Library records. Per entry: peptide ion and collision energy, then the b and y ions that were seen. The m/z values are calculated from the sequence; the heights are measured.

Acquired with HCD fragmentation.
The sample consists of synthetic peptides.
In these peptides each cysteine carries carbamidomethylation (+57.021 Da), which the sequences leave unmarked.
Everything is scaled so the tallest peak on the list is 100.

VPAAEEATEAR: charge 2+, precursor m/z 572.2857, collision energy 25
Peak: 175.119 / 3 y1
Peak: 197.128 / 11 b2
Peak: 246.156 / 7 y2
Peak: 268.166 / 6 b3
Peak: 339.203 / 6 b4
Peak: 468.245 / 4 b5
Peak: 476.246 / 3 y4
Peak: 522.751 / 100 y10^2
Peak: 547.283 / 5 y5
Peak: 597.288 / 3 b6
Peak: 668.325 / 3 b7
Peak: 676.326 / 8 y6
Peak: 805.369 / 9 y7
Peak: 876.406 / 10 y8
Peak: 898.415 / 2 b9
Peak: 947.443 / 18 y9
Peak: 1044.496 / 4 y10

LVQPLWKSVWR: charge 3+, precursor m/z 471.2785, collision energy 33
Peak: 175.119 / 24 y1
Peak: 213.160 / 27 b2
Peak: 338.200 / 5 y5^2
Peak: 341.218 / 6 b3
Peak: 361.198 / 17 y2
Peak: 431.240 / 19 y6^2
Peak: 438.271 / 1 b4
Peak: 460.267 / 13 y3
Peak: 487.782 / 14 y7^2
Peak: 536.309 / 100 y8^2
Peak: 547.299 / 88 y4
Peak: 600.338 / 2 y9^2
Peak: 649.872 / 6 y10^2
Peak: 675.394 / 69 y5
Peak: 861.473 / 57 y6
Peak: 974.557 / 33 y7
Peak: 1071.610 / 44 y8

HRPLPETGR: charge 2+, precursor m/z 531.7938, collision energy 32
Peak: 175.119 / 10 y1
Peak: 294.167 / 41 b2
Peak: 333.188 / 22 y3
Peak: 365.703 / 2 b6^2
Peak: 416.227 / 2 b7^2
Peak: 463.264 / 8 y8^2
Peak: 504.304 / 3 b4
Peak: 559.283 / 6 y5
Peak: 672.367 / 2 y6
Peak: 730.399 / 17 b6
Peak: 769.420 / 100 y7
Peak: 888.469 / 5 b8

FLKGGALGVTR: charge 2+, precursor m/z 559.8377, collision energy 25
Peak: 175.119 / 1 y1
Peak: 261.160 / 9 b2
Peak: 276.167 / 1 y2
Peak: 375.235 / 1 y3
Peak: 389.255 / 3 b3
Peak: 429.761 / 100 y9^2
Peak: 432.257 / 5 y4
Peak: 446.276 / 4 b4
Peak: 472.782 / 1 b10^2
Peak: 486.303 / 14 y10^2
Peak: 503.298 / 1 b5
Peak: 545.341 / 4 y5
Peak: 574.335 / 2 b6
Peak: 616.378 / 2 y6
Peak: 673.399 / 7 y7
Peak: 687.419 / 2 b7
Peak: 730.421 / 52 y8
Peak: 744.440 / 1 b8
Peak: 843.509 / 1 b9
Peak: 858.516 / 18 y9
Peak: 944.556 / 1 b10
Peak: 971.600 / 1 y10

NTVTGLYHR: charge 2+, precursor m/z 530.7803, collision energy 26
Peak: 175.119 / 5 y1
Peak: 216.098 / 34 b2
Peak: 312.178 / 6 y2
Peak: 315.166 / 12 b3
Peak: 323.177 / 1 y5^2
Peak: 373.701 / 5 y6^2
Peak: 416.214 / 8 b4
Peak: 423.235 / 16 y7^2
Peak: 473.235 / 1 b5
Peak: 473.759 / 10 y8^2
Peak: 475.241 / 12 y3
Peak: 586.320 / 2 b6
Peak: 588.325 / 6 y4
Peak: 645.347 / 37 y5
Peak: 746.394 / 100 y6
Peak: 749.383 / 1 b7
Peak: 845.463 / 45 y7
Peak: 886.442 / 2 b8
Peak: 946.510 / 1 y8

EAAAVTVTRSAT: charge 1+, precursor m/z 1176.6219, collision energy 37
Peak: 201.087 / 22 b2
Peak: 272.124 / 75 b3
Peak: 343.161 / 100 b4
Peak: 434.236 / 16 y4
Peak: 442.230 / 29 b5
Peak: 535.283 / 14 y5
Peak: 543.277 / 30 b6
Peak: 634.352 / 15 y6
Peak: 735.400 / 12 y7
Peak: 743.393 / 5 b8
Peak: 899.495 / 39 b9
Peak: 905.505 / 5 y9
Peak: 986.527 / 13 b10
Peak: 1047.579 / 33 y11
Peak: 1057.564 / 24 b11